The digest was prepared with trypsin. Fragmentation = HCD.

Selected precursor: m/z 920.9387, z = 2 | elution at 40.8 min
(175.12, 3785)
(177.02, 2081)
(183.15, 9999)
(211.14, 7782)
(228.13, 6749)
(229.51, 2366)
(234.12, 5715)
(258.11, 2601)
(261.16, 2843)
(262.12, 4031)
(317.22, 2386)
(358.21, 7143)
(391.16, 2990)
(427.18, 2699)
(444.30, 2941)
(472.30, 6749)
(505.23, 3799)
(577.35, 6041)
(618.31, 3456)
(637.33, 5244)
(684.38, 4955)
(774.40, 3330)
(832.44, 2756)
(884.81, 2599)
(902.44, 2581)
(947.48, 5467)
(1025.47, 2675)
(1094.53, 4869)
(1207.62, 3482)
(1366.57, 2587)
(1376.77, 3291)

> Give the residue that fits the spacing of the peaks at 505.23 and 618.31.
The residue matching the gap of 113.08 is leucine or isoleucine (L/I), residue mass 113.08.

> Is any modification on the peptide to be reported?
No modification to report.

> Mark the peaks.
234.12 a2, 262.12 b2, 391.16 b3, 505.23 y4, 618.31 y5, 832.44 y7, 947.48 y8, 1094.53 y9, 1207.62 y10

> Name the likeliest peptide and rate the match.
NFENELFDTIIDNEK
Confidence in the match: 0.99

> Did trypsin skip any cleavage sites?
None present.

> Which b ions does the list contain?
b2 and b3.